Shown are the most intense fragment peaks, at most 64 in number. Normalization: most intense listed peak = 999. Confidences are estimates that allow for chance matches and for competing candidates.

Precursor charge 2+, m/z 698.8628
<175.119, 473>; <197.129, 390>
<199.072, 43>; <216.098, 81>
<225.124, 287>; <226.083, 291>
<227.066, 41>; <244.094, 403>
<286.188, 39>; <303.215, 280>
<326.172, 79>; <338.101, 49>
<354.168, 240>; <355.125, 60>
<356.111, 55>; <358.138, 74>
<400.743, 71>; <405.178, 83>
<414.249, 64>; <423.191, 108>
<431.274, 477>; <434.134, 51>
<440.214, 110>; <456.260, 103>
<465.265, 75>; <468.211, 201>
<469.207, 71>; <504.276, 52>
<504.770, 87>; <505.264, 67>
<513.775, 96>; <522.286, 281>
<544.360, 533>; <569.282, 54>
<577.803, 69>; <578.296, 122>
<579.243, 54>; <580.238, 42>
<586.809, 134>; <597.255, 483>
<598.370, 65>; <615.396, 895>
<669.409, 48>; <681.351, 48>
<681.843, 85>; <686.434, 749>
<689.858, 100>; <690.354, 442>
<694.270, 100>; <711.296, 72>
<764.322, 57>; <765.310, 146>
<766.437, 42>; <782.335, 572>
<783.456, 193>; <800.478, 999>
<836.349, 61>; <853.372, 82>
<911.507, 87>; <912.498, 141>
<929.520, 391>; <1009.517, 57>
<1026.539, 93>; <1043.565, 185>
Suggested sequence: (pyro)-QLENENAALQKR (confidence 99%)
Chemical formula: C58H97N19O21 | Theoretical neutral mass: 1395.7106 Da | Cleavages seen: 10 of 11 | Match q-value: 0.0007 | Protein match: Paramyosin (MEDL_24660, A0A8S3RM96) | Taxon: Mytilus edulis | Measured neutral mass: 1395.711 Da
Ions assigned: y1 (175.119); a2 (197.129); internal EN-CO (216.098); b2 (225.124); internal EN-H2O (226.083); internal EN (244.094); y2-NH3 (286.188); y2 (303.215); a3 (326.172); b3 (354.168); internal NEN (358.138); y7++ (400.743); y3-NH3 (414.249); y3 (431.274); a4 (440.214); y8-H2O++ (456.260); y8++ (465.265); b4 (468.211); y9-NH3++ (513.775); y9++ (522.286); y4 (544.360); y10-H2O++ (577.803); y10-NH3++ (578.296); b5-H2O (579.243); y10++ (586.809); b5 (597.255); y5-NH3 (598.370); y5 (615.396); y6-NH3 (669.409); y6 (686.434); precursor-H2O++ (689.858); precursor-NH3++ (690.354); b6-NH3 (694.270); b6 (711.296); b7-H2O (764.322); b7-NH3 (765.310); b7 (782.335); y7-NH3 (783.456); y7 (800.478); b8-NH3 (836.349); b8 (853.372); y8-H2O (911.507); y8-NH3 (912.498); y8 (929.520); y9-NH3 (1026.539); y9 (1043.565)

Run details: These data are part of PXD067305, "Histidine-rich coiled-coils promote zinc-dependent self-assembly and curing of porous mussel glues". Species of origin: Mytilus edulis. Digestion enzyme: trypsin. The spectra were recorded on Orbitrap Fusion.